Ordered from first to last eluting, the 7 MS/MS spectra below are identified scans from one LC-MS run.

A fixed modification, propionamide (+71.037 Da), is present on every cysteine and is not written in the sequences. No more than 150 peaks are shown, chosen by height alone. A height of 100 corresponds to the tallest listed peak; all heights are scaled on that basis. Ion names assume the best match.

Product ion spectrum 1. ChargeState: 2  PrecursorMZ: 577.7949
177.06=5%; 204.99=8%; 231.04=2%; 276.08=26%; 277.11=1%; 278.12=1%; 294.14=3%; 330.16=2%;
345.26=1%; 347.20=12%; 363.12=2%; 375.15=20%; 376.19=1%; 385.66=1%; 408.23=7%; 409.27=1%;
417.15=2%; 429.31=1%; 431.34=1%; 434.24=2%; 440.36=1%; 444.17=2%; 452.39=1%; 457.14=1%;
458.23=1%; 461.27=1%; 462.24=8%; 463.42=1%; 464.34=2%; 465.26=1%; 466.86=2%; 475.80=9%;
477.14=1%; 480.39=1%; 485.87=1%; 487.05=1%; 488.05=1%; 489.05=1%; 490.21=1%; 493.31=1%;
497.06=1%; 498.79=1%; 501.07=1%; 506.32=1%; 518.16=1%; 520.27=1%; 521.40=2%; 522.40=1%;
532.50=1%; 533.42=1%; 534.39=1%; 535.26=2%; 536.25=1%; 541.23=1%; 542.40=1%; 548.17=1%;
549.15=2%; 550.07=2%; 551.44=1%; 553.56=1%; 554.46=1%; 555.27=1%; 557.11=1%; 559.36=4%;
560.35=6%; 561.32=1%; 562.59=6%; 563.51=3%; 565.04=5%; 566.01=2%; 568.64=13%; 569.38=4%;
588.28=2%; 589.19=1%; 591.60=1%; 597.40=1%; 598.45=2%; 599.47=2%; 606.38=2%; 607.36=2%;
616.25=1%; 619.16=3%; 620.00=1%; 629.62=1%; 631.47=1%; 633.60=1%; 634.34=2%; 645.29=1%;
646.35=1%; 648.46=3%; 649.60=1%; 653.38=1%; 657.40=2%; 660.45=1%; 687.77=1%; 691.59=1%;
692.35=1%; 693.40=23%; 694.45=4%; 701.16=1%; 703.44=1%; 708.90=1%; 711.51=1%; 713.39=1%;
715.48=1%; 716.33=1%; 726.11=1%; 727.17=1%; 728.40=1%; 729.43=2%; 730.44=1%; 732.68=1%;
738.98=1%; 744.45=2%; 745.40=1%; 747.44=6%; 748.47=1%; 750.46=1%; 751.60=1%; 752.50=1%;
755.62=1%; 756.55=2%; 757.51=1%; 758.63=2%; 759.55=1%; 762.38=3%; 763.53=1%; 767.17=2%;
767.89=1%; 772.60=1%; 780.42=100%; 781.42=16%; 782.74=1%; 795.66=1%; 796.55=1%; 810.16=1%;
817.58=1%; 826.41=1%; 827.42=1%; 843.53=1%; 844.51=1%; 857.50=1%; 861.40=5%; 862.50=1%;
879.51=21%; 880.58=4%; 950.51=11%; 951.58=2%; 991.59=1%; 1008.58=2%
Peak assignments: y2 = 294.14 | y3 = 408.23 | y4 = 521.40 | y6 = 693.40 | y7 = 780.42 | y8 = 879.51 | y9 = 950.51 | y9^2+ = 475.80 | b2 = 204.99 | b3 = 276.08 | b4 = 375.15 | b5 = 462.24 | b8 = 747.44 | b9 = 861.40 | y7-H2O = 762.38 | b6-H2O = 559.36 | b8-H2O = 729.43 | a2 = 177.06 | a5 = 434.24 | a7 = 606.38 | a4 or y6^2+ = 347.20 | precursor-H2O^2+ = 568.64 | b4 M+1 = 376.19 | y3 M+1 = 409.27 | b5 M+1 = 463.42 | y4 M+1 = 522.40 | y6 M+1 = 694.45 | b8-H2O M+1 = 730.44 | b8 M+1 = 748.47 | y7-H2O M+1 = 763.53 | y7 M+1 = 781.42 | b9 M+1 = 862.50 | y8 M+1 = 880.58 | y9 M+1 = 951.58
Sequences that fit:
* GFAVSN(deam)GINFK (almost certain)
Monoisotopic mass: 1153.5768 Da
Explained intensity: 68%

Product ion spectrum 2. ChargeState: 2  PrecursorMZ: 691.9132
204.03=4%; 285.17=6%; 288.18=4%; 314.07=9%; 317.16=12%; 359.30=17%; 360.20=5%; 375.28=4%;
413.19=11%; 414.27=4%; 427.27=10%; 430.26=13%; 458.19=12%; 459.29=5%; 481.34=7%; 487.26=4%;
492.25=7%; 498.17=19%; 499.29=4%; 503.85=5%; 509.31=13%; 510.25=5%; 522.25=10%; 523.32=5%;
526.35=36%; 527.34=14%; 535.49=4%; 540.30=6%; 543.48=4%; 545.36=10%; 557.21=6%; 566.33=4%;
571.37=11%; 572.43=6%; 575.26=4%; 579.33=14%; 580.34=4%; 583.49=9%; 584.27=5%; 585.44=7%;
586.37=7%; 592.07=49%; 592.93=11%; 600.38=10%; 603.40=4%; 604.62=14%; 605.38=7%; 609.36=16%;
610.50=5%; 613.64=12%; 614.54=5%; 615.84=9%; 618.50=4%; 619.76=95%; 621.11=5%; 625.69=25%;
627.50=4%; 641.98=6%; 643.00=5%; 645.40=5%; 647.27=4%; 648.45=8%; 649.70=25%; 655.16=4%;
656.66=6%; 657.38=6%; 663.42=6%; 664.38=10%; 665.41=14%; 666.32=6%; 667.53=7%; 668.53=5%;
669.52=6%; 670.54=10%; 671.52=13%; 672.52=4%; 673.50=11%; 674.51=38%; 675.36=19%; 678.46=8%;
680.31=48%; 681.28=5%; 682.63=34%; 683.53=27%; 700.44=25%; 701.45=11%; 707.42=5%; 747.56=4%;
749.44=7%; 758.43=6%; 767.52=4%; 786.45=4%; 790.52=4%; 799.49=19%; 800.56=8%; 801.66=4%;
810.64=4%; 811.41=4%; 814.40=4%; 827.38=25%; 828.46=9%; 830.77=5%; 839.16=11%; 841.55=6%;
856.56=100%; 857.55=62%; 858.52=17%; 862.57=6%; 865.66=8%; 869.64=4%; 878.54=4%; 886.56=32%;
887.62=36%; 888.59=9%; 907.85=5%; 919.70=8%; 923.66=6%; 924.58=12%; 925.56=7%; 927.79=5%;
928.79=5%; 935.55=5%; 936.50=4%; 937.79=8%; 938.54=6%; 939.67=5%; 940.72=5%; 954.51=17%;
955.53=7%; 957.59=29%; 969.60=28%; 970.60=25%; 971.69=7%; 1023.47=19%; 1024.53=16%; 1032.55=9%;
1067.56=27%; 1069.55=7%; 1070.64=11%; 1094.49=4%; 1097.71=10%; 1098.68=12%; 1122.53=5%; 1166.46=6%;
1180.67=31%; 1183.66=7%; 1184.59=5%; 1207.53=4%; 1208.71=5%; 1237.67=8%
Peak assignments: y2 = 288.18 | y3 = 359.30 | y4 = 458.19 | y5 = 571.37 | y6 = 700.44 | y7 = 799.49 | y8 = 856.56 | y9 = 969.60 | y10 = 1097.71 | b3 = 285.17 | b4 = 413.19 | b5 = 526.35 | b8 = 811.41 | b9 = 924.58 | b10 = 1023.47 | y11-NH3 = 1208.71 | b5-NH3 = 509.31 | b6-NH3 = 566.33 | b7-H2O = 664.38 | b7-NH3 = 665.41 | precursor-H2O^2+ = 682.63 | y3 M+1 = 360.20 | b4 M+1 = 414.27 | y4 M+1 = 459.29 | b5-NH3 M+1 = 510.25 | b5 M+1 = 527.34 | b7-NH3 M+1 = 666.32 | y6 M+1 = 701.45 | y7 M+1 = 800.56 | y8 M+1 = 857.55 | b9 M+1 = 925.56
Sequences that fit:
* VGQQIGVELVALR isolated at M+1 (almost certain)
Monoisotopic mass: 1380.8089 Da
Explained intensity: 29%

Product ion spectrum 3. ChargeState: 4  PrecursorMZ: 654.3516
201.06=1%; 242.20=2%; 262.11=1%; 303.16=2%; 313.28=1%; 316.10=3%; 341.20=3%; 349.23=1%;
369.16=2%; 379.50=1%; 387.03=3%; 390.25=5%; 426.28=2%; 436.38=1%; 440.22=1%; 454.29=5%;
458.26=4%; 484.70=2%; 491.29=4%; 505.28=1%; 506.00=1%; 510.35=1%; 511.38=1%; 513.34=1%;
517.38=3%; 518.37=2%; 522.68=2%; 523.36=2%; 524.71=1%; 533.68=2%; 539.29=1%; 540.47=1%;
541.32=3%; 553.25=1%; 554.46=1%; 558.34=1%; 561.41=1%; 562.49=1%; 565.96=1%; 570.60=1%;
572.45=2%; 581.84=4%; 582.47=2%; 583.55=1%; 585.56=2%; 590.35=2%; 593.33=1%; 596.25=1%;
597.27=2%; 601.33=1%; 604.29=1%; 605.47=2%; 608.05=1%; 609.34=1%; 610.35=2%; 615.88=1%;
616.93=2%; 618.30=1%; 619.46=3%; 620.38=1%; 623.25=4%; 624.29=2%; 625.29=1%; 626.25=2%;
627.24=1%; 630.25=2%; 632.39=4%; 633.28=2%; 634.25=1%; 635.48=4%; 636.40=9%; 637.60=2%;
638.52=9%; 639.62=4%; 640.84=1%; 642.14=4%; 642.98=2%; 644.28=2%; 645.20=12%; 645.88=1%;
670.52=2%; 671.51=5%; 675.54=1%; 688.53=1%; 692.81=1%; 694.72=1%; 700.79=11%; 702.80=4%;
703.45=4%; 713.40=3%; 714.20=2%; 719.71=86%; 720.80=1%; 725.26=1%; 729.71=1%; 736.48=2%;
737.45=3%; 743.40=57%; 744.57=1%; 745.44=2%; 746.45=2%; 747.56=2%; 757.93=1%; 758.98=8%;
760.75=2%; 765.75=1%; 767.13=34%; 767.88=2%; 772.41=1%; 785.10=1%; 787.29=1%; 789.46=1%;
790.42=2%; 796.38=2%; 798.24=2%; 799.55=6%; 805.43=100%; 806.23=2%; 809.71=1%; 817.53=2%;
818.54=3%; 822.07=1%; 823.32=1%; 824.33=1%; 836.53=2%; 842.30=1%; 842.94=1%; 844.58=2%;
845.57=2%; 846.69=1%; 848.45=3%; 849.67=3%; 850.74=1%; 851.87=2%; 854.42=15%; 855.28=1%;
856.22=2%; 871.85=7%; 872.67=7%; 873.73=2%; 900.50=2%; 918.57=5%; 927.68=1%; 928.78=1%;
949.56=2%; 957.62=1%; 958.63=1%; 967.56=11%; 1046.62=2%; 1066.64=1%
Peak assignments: y13^2+ = 702.80 | y14^2+ = 767.13 | y19^3+ = 700.79 | y20^3+ = 719.71 | y21^3+ = 743.40 | y23^3+ = 805.43 | b3 = 316.10 | b4 = 387.03 | b5 = 458.26 | b9-NH3 = 854.42 | b9-NH3 M+1 = 855.28
Sequences that fit:
* AEDAAGSRLPLQGTVLITVTDSDKR isolated at M+1 (almost certain)
Monoisotopic mass: 2612.3770 Da
Explained intensity: 50%

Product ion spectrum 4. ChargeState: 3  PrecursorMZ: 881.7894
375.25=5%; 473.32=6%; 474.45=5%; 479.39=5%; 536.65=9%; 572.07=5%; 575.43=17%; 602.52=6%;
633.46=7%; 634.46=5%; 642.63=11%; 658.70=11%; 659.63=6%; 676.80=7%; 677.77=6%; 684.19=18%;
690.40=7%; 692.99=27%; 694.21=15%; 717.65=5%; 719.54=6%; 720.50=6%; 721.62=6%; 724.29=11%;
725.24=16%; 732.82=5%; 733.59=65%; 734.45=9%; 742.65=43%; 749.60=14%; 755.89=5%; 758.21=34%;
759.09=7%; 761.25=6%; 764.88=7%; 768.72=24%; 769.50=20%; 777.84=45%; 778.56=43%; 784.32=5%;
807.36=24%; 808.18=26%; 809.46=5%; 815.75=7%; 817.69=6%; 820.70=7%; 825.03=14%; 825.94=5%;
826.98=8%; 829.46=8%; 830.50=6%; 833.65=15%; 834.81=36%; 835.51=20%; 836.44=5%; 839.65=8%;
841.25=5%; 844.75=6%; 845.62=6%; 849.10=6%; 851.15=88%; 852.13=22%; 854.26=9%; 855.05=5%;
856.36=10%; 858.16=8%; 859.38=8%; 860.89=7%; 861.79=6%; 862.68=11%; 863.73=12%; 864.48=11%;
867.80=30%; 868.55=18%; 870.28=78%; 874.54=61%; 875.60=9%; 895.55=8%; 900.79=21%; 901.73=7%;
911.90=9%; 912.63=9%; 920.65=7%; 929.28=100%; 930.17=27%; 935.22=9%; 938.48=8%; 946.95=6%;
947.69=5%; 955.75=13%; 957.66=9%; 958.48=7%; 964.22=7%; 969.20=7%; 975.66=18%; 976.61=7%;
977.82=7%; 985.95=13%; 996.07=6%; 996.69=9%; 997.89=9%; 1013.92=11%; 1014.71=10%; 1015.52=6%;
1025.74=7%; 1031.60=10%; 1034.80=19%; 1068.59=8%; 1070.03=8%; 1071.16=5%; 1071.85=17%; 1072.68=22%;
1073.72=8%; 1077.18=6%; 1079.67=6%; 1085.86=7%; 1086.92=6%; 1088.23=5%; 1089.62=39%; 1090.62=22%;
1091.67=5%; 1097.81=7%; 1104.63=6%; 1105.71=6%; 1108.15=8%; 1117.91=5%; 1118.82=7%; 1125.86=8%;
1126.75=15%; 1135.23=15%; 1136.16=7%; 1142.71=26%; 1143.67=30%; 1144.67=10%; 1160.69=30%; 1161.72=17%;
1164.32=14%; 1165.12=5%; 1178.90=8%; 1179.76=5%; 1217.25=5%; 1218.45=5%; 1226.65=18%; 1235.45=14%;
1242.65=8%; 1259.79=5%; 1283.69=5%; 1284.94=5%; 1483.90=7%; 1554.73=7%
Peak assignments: y3 = 375.25 | y5 = 575.43 | y6 = 690.40 | y8 = 874.54 | y9 = 975.66 | y10 = 1089.62 | y11 = 1160.69 | y12 = 1259.79 | b8 = 833.65 | b9 = 996.69 | b11 = 1283.69 | b11^2+ = 642.63 | b12^2+ = 692.99 | b13 = 1483.90 | b13^2+ = 742.65 | b14 = 1554.73 | b14^2+ = 777.84 | b15^2+ = 834.81 | b21^2+ = 1135.23 | b23^2+ = 1235.45 | y9-H2O = 957.66 | y10-NH3 = 1072.68 | y11-H2O = 1142.71 | y11-NH3 = 1143.67 | b10-H2O = 1079.67 | b13-H2O^2+ = 733.59 | y8 M+1 = 875.60 | y9-H2O M+1 = 958.48 | y9 M+1 = 976.61 | y10-NH3 M+1 = 1073.72 | y10 M+1 = 1090.62 | y11-NH3 M+1 = 1144.67 | y11 M+1 = 1161.72
Sequences that fit:
* NRPPSPAIYTWTVANTPSDTVSLR (almost certain)
Monoisotopic mass: 2642.3453 Da
Explained intensity: 32%

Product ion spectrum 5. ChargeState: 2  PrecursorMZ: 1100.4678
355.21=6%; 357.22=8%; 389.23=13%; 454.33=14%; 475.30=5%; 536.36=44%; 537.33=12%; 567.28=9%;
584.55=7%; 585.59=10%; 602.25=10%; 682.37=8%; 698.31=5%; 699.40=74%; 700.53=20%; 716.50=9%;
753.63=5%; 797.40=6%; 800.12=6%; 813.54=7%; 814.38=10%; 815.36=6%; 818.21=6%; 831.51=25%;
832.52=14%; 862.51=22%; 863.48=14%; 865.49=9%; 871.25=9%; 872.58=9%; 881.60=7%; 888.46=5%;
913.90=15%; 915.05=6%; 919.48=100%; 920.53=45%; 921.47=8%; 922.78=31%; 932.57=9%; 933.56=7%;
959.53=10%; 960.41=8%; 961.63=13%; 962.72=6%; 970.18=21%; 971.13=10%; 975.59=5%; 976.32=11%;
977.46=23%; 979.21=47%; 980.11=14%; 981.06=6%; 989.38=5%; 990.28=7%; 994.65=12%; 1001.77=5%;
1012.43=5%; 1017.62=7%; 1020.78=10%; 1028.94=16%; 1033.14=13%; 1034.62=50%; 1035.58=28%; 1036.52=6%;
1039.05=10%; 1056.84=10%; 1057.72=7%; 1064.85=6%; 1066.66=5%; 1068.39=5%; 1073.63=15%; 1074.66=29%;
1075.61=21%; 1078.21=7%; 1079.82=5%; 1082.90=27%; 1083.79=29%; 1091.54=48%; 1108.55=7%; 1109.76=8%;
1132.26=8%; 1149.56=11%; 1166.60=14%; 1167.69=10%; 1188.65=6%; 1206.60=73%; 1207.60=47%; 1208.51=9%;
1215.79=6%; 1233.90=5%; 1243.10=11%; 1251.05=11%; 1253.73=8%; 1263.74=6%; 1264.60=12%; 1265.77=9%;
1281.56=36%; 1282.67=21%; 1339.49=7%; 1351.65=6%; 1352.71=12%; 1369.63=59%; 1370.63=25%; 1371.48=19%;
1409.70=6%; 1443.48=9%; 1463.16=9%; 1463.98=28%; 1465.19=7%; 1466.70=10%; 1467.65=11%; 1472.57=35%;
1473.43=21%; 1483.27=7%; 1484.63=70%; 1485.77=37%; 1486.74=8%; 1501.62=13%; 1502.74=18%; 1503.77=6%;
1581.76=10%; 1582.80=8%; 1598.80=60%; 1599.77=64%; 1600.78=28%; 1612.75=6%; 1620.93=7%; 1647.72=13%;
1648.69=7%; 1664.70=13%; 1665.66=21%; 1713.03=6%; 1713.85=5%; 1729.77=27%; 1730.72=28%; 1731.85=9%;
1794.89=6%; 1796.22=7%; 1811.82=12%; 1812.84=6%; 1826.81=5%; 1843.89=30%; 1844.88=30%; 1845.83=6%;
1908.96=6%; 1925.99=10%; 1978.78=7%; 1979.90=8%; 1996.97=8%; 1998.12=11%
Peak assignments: y4 = 389.23 | y5 = 536.36 | y6 = 699.40 | y7 = 862.51 | y8 = 919.48 | y9 = 1034.62 | y11 = 1206.60 | y12 = 1369.63 | y13 = 1484.63 | y14 = 1598.80 | y14^2+ = 800.12 | y15 = 1729.77 | y15^2+ = 865.49 | y16 = 1843.89 | y16^2+ = 922.78 | y17^2+ = 979.21 | b4 = 357.22 | b6 = 602.25 | b7 = 716.50 | b8 = 831.51 | b11 = 1166.60 | b12 = 1281.56 | b14 = 1501.62 | b15 = 1664.70 | b16 = 1811.82 | b18 = 1996.97 | y6-NH3 = 682.37 | y11-H2O = 1188.65 | y12-H2O = 1351.65 | y13-NH3 = 1467.65 | y16-NH3 = 1826.81 | b5-NH3 = 454.33 | b7-H2O = 698.31 | b8-H2O = 813.54 | b8-NH3 = 814.38 | b9-NH3 = 977.46 | b11-NH3 = 1149.56 | b12-NH3 = 1264.60 | b15-NH3 = 1647.72 | b16-NH3 = 1794.89 | b18-H2O = 1978.78 | y5 M+1 = 537.33 | y6 M+1 = 700.53 | b8-NH3 M+1 = 815.36 | b8 M+1 = 832.52 | y7 M+1 = 863.48 | y8 M+1 = 920.53 | y9 M+1 = 1035.58 | b11 M+1 = 1167.69 | y11 M+1 = 1207.60 | b12-NH3 M+1 = 1265.77 | b12 M+1 = 1282.67 | y12 M+1 = 1370.63 | y13 M+1 = 1485.77 | y14 M+1 = 1599.77 | b15-NH3 M+1 = 1648.69 | y15 M+1 = 1730.72 | b16 M+1 = 1812.84 | y16 M+1 = 1844.88 | b18 M+1 = 1998.12
Sequences that fit:
* SGVLNMNDYDGN(deam)GYYFNAGK (almost certain)
Monoisotopic mass: 2198.9215 Da
Explained intensity: 60%

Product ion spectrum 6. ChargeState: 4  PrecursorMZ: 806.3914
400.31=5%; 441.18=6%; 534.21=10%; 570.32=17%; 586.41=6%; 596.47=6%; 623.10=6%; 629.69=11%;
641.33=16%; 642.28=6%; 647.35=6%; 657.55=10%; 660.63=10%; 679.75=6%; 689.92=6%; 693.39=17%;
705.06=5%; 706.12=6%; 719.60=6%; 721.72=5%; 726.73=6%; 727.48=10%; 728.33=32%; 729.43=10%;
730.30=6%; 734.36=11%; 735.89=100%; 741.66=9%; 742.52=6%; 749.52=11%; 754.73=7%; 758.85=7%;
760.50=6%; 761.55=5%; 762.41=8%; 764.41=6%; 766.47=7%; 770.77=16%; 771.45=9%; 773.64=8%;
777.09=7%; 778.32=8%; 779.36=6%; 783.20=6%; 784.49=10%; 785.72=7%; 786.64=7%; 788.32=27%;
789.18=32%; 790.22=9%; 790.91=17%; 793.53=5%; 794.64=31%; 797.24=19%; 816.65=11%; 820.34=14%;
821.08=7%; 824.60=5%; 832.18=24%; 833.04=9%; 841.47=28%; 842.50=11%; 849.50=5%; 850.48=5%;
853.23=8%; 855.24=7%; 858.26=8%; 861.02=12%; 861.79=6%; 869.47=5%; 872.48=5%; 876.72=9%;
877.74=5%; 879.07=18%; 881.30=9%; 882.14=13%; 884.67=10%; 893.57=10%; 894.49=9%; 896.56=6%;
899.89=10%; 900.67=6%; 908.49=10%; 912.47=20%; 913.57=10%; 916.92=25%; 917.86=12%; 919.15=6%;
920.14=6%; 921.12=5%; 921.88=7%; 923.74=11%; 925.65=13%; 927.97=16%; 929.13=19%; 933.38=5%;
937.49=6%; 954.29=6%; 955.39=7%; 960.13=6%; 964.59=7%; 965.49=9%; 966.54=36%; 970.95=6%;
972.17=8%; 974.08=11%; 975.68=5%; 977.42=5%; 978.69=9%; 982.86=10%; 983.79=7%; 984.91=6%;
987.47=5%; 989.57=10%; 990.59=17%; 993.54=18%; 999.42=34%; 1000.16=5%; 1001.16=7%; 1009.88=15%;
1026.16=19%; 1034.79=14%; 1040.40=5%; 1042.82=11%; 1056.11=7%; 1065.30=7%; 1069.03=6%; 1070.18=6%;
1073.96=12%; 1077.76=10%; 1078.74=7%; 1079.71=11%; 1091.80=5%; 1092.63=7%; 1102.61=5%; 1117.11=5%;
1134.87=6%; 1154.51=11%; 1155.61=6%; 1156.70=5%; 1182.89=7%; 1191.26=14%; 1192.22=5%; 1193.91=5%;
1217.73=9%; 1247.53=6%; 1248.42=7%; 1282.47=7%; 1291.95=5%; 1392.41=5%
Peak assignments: y3 = 441.18 | y4 = 570.32 | y5 = 641.33 | y6 = 728.33 | y7 = 841.47 | y8 = 912.47 | y10 = 1154.51 | b6 = 596.47 | b10 = 990.59 | b14^2+ = 693.39 | b16^2+ = 816.65 | b17^2+ = 882.14 | b18^2+ = 925.65 | b20^2+ = 1034.79 | b23^2+ = 1191.26 | y28^3+ or b19^2+ = 999.42 | y5 M+1 = 642.28 | y6 M+1 = 729.43 | y7 M+1 = 842.50 | y8 M+1 = 913.57
Sequences that fit:
* LINLAAAEGHPAQVMDMSFANQALSAEFM(ox)K isolated at M+1 (almost certain)
Monoisotopic mass: 3220.5355 Da
Explained intensity: 19%

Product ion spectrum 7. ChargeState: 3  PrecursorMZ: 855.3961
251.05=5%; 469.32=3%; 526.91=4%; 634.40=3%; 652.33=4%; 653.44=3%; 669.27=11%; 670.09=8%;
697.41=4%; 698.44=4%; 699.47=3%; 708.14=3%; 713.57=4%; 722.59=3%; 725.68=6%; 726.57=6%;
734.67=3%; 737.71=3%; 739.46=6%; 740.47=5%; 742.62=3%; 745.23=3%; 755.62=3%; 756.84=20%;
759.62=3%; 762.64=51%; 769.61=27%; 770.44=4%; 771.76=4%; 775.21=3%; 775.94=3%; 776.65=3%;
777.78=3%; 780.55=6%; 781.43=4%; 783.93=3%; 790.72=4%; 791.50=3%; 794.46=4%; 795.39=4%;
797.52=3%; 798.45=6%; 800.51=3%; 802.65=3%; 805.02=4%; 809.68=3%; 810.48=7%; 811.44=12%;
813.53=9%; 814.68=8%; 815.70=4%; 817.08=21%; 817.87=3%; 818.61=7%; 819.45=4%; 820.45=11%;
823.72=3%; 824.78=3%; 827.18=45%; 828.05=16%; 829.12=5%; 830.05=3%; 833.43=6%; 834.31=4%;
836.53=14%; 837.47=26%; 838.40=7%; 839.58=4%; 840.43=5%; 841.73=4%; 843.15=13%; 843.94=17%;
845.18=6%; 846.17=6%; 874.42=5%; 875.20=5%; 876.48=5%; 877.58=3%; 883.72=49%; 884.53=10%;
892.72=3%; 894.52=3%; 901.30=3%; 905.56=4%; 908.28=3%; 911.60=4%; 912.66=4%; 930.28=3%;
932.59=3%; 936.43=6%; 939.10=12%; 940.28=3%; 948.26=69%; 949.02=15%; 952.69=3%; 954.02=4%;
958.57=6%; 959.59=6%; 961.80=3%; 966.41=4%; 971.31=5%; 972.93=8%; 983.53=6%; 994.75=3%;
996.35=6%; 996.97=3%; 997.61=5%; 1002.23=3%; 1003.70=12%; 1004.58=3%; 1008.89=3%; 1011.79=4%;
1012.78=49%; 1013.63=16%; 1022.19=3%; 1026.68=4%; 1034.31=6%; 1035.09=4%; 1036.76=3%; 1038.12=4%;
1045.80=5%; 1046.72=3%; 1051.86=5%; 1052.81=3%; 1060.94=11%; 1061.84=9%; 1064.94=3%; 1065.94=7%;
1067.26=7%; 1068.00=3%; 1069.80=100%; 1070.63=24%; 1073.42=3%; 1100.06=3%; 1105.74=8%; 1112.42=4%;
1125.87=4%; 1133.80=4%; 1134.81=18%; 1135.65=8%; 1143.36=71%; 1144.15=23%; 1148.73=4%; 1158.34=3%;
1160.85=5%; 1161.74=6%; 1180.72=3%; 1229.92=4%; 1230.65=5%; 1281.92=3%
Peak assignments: y12^2+ = 769.61 | y13^2+ = 827.18 | y14^2+ = 883.72 | y15^2+ = 948.26 | y16^2+ = 1012.78 | y17^2+ = 1069.80 | y18^2+ = 1143.36 | y18^3+ = 762.64 | y19^3+ = 817.08 | b5 = 669.27 | y15-H2O^2+ = 939.10 | y16-H2O^2+ = 1003.70
Sequences that fit:
* DYFNEEIDSIWVDSKDEFRR isolated at M+1 (highly likely)
Monoisotopic mass: 2562.1663 Da
Explained intensity: 40%

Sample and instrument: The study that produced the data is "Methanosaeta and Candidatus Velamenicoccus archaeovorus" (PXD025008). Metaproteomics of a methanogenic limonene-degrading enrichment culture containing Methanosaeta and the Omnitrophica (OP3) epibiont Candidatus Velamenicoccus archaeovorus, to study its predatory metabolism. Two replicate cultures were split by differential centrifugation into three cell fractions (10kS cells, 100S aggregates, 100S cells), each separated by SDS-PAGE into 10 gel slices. Sample conditions: run type: fraction series; organism: Methanosaeta and Candidatus Velamenicoccus archaeovorus (enrichment culture); material: cells; medium: methanogenic medium with limonene as carbon source; extract: 10 000 S pellet (10kS cells); fraction: gel slice 02. Proteins were digested with trypsin. Data were collected with CID fragmentation on LTQ Orbitrap Velos. The fragment scans are low resolution (about ±0.5 m/z).